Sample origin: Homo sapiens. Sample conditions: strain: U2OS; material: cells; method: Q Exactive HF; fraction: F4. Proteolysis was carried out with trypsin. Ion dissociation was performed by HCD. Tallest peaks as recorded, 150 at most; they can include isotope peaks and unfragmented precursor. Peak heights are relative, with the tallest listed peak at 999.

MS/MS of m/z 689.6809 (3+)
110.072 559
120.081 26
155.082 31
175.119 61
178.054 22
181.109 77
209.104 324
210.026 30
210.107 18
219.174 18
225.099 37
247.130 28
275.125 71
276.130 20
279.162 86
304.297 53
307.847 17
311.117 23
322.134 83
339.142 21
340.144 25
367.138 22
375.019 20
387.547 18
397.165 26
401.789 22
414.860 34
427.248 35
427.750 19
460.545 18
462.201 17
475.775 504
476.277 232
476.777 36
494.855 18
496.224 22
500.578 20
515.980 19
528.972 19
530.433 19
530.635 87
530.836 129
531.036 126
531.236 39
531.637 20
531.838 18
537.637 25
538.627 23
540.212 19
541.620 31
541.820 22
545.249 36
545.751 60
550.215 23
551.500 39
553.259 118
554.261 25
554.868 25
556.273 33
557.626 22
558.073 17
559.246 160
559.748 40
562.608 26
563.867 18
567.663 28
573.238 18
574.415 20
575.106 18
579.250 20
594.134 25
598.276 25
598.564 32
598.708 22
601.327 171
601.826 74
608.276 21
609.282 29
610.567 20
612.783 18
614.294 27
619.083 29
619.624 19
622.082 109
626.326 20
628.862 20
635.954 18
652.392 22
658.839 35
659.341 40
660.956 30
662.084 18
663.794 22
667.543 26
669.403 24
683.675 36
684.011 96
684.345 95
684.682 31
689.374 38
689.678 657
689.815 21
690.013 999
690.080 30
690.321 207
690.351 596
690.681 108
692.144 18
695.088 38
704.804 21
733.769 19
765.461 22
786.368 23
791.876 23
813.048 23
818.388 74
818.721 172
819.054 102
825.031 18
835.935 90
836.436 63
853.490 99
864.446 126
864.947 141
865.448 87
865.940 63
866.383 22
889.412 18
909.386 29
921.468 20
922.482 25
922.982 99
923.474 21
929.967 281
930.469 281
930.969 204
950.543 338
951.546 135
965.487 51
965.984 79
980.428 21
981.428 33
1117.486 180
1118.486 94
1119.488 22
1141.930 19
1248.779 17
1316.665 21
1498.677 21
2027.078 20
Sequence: HAMGPGTVN[Deamidated]GGHPPSALAPAAR, almost certain, 99%
Explained intensity: 67%
Bond coverage: 12 of 21
Protein match: Cbp/p300-interacting transactivator 2 (CITED2, Q99967)
Species: Homo sapiens
Residues whose order the peaks leave open: P5-V8, P14-S15, A16-L17, A18-A21
Peak annotations: 690.01 -> parent^3 M+1, 689.68 -> parent^3, 690.35 -> parent^3 M+2, 110.07 -> Imm-H, 475.78 -> y10^2, 950.54 -> y10, 209.10 -> b2, 929.97 -> y20^2, 930.47 -> y20^2 M+1, 476.28 -> y10^2 M+1, 930.97 -> y20^2 M+2, 1117.49 -> b12, 601.33 -> y13^2, 559.25 -> b12^2, 864.95 -> y19^2 M+1, 951.55 -> y10 M+1, 864.45 -> y19^2, 690.68 -> parent^3 M+3, 853.49 -> y9, 1118.49 -> b12 M+1, 835.94 -> y18^2, 865.45 -> y19^2 M+2, 322.13 -> b3-H2O, 965.98 -> y21^2 M+1, 181.11 -> a2, 818.39 -> b18-H2O^2, 601.83 -> y13^2 M+1, 836.44 -> y18^2 M+1, 175.12 -> y1, 965.49 -> y21^2, 659.34 -> y14^2 M+1, 559.75 -> b12^2 M+1, 476.78 -> y10^2 M+2, 683.68 -> parent-H2O^3, 658.84 -> y14^2, 427.25 -> y9^2, 155.08 -> int(GP), 397.17 -> b4, 340.14 -> b3, 669.40 -> y7, 791.88 -> b17^2, 866.38 -> b9, 1119.49 -> b12 M+2, 367.14 -> int(N[Deamidated]GGH), 980.43 -> b11, 1316.67 -> y14, 427.75 -> y9^2 M+1, 210.11 -> b2 M+1